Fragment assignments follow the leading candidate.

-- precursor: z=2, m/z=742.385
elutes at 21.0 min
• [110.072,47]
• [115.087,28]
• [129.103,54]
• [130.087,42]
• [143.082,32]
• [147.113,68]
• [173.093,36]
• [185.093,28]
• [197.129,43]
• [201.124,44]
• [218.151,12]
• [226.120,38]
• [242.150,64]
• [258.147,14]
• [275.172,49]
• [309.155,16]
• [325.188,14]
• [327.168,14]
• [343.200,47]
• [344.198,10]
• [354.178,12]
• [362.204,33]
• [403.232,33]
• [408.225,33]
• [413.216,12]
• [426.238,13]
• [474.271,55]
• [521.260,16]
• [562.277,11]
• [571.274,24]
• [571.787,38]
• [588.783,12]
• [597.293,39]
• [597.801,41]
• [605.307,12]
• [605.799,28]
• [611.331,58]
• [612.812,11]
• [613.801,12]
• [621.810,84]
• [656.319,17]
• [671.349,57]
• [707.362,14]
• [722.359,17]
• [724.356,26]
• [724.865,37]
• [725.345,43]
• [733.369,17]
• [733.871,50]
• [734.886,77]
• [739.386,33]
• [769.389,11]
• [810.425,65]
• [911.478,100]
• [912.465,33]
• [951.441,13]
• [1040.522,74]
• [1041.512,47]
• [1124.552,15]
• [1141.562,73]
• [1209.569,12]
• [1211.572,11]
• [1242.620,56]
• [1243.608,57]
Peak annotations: 147.113 is y1, 218.151 is y2, 275.172 is y3, 403.232 is y4, 474.271 is y5, 611.331 is y6, 739.386 is y7, 810.425 is y8, 911.478 is y9, 1040.522 is y10, 1141.562 is y11, 1242.620 is y12, 621.810 is y12^2, 671.349 is y13^2, 143.082 is b2, 242.150 is b3, 343.200 is b4, 605.307 is b12^2, 129.103 is y1-18, 130.087 is y1-17, 201.124 is y2-17, 258.147 is y3-17, 722.359 is y7-17, 1124.552 is y11-17, 562.277 is y11-18^2, 612.812 is y12-18^2, 325.188 is b4-18, 426.238 is b5-18, 656.319 is b7-18, 115.087 is a2, 733.369 is precursor-18^2, 733.871 is precursor-17^2, 173.093 is internal TA, 110.072 is imm. H
Possible peptides:
  AAVTTETAQHAQGAK, probability 99%
Chemical formula: C61H102N20O23
Calculated mass: 1482.7427 Da
Explained intensity: 63%
Cleavages seen: 13 of 14
Protein match: Ferrochelatase, mitochondrial (FECH, P22830)
Stretches of unproven order: none

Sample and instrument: Sample origin: Homo sapiens. Conditions of this sample: method: Q Exactive, LC-MS/MS. MS/MS fragmentation: HCD.